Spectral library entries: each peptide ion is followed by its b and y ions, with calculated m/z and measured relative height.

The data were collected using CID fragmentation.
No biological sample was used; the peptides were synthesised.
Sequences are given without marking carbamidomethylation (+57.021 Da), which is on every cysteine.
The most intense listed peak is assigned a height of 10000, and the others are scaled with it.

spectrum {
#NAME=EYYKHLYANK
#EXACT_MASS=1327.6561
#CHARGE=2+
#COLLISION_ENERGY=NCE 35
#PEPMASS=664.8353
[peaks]
261.156,1143 [y2+]
293.113,1365 [b2+]
332.193,1377 [y3+]
361.169,21 [b5++]
373.203,336 [y6++]
437.251,247 [y7++]
456.177,1296 [b3+]
495.256,4883 [y4+]
499.243,341 [b7++]
518.782,3042 [y8++]
534.761,520 [b8++]
591.783,2050 [b9++]
600.314,6050 [y9++]
608.340,2708 [y5+]
721.330,70 [b5+]
745.399,10000 [y6+]
834.414,2676 [b6+]
873.494,2441 [y7+]
997.478,1962 [b7+]
1036.557,2007 [y8+]
1068.515,1550 [b8+]
1182.558,1447 [b9+]
1199.621,54 [y9+]
}

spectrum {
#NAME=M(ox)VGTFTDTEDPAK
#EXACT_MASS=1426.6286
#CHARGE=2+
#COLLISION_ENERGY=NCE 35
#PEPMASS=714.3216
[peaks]
218.150,230 [y2+]
247.111,1464 [b2+]
304.133,1331 [b3+]
315.203,5708 [y3+]
388.177,222 [y7++]
405.180,1500 [b4+]
430.230,3862 [y4+]
512.235,356 [y9++]
552.249,1273 [b5+]
559.272,2369 [y5+]
562.759,207 [y10++]
591.270,1216 [y11++]
640.804,511 [y12++]
653.296,883 [b6+]
660.320,3359 [y6+]
768.323,1644 [b7+]
775.347,3801 [y7+]
869.371,657 [b8+]
876.395,9355 [y8+]
998.414,4614 [b9+]
1023.463,10000 [y9+]
1113.440,6626 [b10+]
1124.511,4036 [y10+]
1181.532,7783 [y11+]
1210.493,198 [b11+]
1280.600,858 [y12+]
1281.530,1804 [b12+]
}

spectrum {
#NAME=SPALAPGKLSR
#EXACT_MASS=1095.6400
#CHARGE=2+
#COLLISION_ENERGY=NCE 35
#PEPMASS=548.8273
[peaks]
175.119,61 [y1+]
185.092,390 [b2+]
256.129,1569 [b3+]
262.151,131 [y2+]
329.206,566 [y6++]
361.713,11 [b8++]
364.724,330 [y7++]
369.213,1351 [b4+]
375.235,236 [y3+]
418.255,13 [b9++]
421.266,468 [y8++]
440.250,2781 [b5+]
456.785,1388 [y9++]
503.330,124 [y4+]
505.311,894 [y10++]
537.303,170 [b6+]
560.352,282 [y5+]
594.325,40 [b7+]
657.404,10000 [y6+]
722.420,89 [b8+]
728.441,4827 [y7+]
835.504,117 [b9+]
841.525,1171 [y8+]
912.562,718 [y9+]
922.536,133 [b10+]
1009.615,11 [y10+]
}

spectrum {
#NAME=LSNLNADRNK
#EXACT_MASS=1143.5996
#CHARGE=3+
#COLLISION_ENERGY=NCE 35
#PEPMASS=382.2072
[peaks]
147.113,61 [y1+]
201.123,1331 [b2+]
209.132,294 [y3++]
261.156,24 [y2+]
266.646,45 [y4++]
302.164,190 [y5++]
315.166,253 [b3+]
359.186,498 [y6++]
415.728,1372 [y7++]
417.257,280 [y3+]
428.250,116 [b4+]
472.749,10000 [y8++]
499.754,131 [b9++]
516.265,9224 [y9++]
532.284,102 [y4+]
542.293,46 [b5+]
603.321,29 [y5+]
717.364,85 [y6+]
728.357,22 [b7+]
}

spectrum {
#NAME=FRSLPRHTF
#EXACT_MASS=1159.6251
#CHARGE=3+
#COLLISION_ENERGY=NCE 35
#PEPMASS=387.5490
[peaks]
166.086,1509 [y1+]
196.108,19 [b3++]
267.134,1653 [y2+]
280.651,34 [y4++]
301.176,58 [b5++]
304.177,237 [b2+]
329.177,377 [y5++]
379.227,1340 [b6++]
385.719,13 [y6++]
391.209,124 [b3+]
404.193,69 [y3+]
429.235,78 [y7++]
447.756,4685 [b7++]
498.280,3855 [b8++]
504.293,353 [b4+]
507.286,10000 [y8++]
560.294,97 [y4+]
601.346,53 [b5+]
657.347,248 [y5+]
757.447,299 [b6+]
770.431,3 [y6+]
857.463,1 [y7+]
}

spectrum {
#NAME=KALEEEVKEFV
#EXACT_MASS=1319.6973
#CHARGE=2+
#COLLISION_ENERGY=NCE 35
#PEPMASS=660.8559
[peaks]
200.139,201 [b2+]
265.155,2368 [y2+]
286.158,63 [b5++]
311.184,282 [y5++]
313.223,541 [b3+]
350.679,31 [b6++]
394.197,347 [y3+]
400.213,53 [b7++]
440.227,135 [y7++]
442.266,1036 [b4+]
464.261,474 [b8++]
504.748,1260 [y8++]
522.292,2979 [y4+]
528.782,4841 [b9++]
561.290,241 [y9++]
571.309,1725 [b5+]
602.316,9014 [b10++]
621.361,2407 [y5+]
700.351,2771 [b6+]
750.403,1182 [y6+]
799.420,10000 [b7+]
879.446,1918 [y7+]
927.515,5942 [b8+]
1008.488,1375 [y8+]
1056.557,4048 [b9+]
1121.573,1876 [y9+]
1192.610,2620 [y10+]
1203.626,275 [b10+]
}